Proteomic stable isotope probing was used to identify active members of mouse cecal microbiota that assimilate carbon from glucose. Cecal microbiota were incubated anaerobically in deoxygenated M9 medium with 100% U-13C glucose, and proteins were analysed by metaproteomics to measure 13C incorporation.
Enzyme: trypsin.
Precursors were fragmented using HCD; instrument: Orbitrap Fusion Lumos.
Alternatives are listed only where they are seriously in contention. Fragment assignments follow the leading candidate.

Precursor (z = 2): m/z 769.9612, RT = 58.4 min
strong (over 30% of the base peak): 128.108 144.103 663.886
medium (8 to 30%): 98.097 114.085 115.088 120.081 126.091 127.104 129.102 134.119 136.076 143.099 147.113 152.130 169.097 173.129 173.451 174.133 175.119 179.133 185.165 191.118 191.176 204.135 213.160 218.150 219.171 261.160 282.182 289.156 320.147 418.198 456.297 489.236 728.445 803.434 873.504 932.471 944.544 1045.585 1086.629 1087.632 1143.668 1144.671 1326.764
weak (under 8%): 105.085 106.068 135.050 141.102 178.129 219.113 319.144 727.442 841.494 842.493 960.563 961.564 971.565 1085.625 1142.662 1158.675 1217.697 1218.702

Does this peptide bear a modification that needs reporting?
No, nothing to report.

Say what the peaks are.
- 147.113: y1 +K
- 204.135: y2 +G
- 873.504: y8
- 944.544: y9 +A
- 1045.585: y10 +T
- 1158.675: y11 +L
- 1326.764: y13 +PA
- 663.886: y13^2
- 213.160: b2 +IV
- 129.102: y1-H2O
- 185.165: a2
- 282.182: int. PAL

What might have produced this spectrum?
IVPALTAALKDELGK (confidence 99%)